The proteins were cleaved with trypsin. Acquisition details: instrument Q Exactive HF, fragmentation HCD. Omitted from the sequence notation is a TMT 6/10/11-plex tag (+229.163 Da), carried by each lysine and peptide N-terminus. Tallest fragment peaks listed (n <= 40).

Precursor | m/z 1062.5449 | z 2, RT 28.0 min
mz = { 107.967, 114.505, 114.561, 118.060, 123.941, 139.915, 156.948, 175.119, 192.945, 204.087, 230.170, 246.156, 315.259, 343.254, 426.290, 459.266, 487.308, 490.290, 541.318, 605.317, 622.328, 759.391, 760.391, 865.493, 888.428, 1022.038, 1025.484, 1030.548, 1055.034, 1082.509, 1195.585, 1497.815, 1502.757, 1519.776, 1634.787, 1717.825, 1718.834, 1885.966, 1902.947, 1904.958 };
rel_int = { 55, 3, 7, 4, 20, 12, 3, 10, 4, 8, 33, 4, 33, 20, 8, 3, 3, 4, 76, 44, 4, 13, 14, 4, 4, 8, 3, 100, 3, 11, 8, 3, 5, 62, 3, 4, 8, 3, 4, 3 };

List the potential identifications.
1. IM(ox)DPNIIGHEHYNVAR	0.99

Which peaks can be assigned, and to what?
parent-CH4SO++ (1030.55) | b3-CH4SO (541.32) | y13 (1519.78) | b3 (605.32) | tag ion (230.17) | a1 (315.26) | b1 (343.25) | y13++ (760.39) | y6 (759.39) | y9 (1082.51) | y1 (175.12) | b2-CH4SO (426.29) | y10 (1195.59) | b11 (1502.76) | y5 (622.33) | y2 (246.16) | b2 (490.29) | b6-CH4SO (865.49) | y7 (888.43) | y8 (1025.48) | y14 (1634.79) | b15-CH4SO (1885.97) | y4 (459.27)